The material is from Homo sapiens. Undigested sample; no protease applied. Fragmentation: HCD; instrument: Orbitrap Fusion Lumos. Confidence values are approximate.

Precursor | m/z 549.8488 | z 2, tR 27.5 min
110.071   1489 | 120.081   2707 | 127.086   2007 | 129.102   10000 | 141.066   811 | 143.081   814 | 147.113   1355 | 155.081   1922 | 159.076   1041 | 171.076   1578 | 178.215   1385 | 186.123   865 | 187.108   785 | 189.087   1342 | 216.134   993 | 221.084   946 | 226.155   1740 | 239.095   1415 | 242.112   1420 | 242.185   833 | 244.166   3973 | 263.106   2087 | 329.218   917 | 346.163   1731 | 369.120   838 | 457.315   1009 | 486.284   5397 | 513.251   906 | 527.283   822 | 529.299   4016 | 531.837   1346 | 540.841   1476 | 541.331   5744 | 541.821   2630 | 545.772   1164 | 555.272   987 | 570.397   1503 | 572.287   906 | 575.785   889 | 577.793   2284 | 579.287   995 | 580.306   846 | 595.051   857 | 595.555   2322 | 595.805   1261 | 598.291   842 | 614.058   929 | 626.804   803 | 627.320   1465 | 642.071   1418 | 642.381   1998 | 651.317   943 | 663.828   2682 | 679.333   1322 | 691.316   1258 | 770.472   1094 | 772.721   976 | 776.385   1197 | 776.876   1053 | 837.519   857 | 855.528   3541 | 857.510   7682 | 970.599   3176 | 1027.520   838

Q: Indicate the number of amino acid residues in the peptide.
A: 10 residues.

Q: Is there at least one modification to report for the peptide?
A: Modifications to report: none.

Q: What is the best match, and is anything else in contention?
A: KLSKIPSTPK, 0.99

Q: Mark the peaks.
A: 129.10 (y1-H2O+), 147.11 (y1+), 226.16 (y2-H2O+), 242.19 (b2+), 244.17 (y2+), 329.22 (b3+), 457.32 (b4+), 529.30 (y5+), 540.84 (precursor-H2O++), 541.33 (precursor-NH3++), 570.40 (b5+), 642.38 (y6+), 770.47 (y7+), 837.52 (b8-H2O+), 855.53 (b8+), 857.51 (y8+), 970.60 (y9+)

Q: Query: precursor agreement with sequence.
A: Error in ppm: +2.0 (calculated m/z 549.8477).

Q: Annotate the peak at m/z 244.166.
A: The ion observed at m/z 244.166 is y2+. It represents the last 2 residues (PK), charge 1+.

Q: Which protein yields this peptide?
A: Echinoderm microtubule-associated protein-like 4 (EML4, Q9HC35), residues 194 to 203.

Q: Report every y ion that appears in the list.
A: y1, y2, y5, y6, y7, y8 and y9.